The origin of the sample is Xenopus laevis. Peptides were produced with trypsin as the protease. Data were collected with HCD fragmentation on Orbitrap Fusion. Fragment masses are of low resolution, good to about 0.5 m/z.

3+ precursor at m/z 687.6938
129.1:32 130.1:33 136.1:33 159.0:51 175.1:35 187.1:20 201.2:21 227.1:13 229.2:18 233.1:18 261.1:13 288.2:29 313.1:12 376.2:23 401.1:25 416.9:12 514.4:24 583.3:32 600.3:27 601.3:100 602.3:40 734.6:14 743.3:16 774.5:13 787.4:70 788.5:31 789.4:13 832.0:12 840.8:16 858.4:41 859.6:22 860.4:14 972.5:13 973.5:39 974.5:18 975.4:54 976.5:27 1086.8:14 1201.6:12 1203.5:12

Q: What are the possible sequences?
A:
  KLEDNPYDLDAWSILIR: 99%

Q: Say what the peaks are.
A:
175.1 → y(1)+
288.2 → y(2)+
401.1 → y(3)+
201.2 → y(3)++
514.4 → y(4)+
601.3 → y(5)+
787.4 → y(6)+
858.4 → y(7)+
973.5 → y(8)+
1201.6 → y(10)+
600.3 → b(5)+
975.4 → b(8)+
1203.5 → b(10)+
774.5 → b(13)++
583.3 → y(5)-H2O+ or b(5)-NH3+
136.1 → imm(Y)
159.0 → imm(W)
859.6 → y(7)+ M+1
974.5 → y(8)+ M+1
976.5 → b(8)+ M+1

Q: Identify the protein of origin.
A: Cleavage stimulation factor subunit 3 (XB5939409.L, Q4A1D1), residues 26 to 42; number of other genes with the same peptide: 1.

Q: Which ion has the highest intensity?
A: m/z 601.3 represents y(5)+, namely the last 5 residues (SILIR), charge 1+.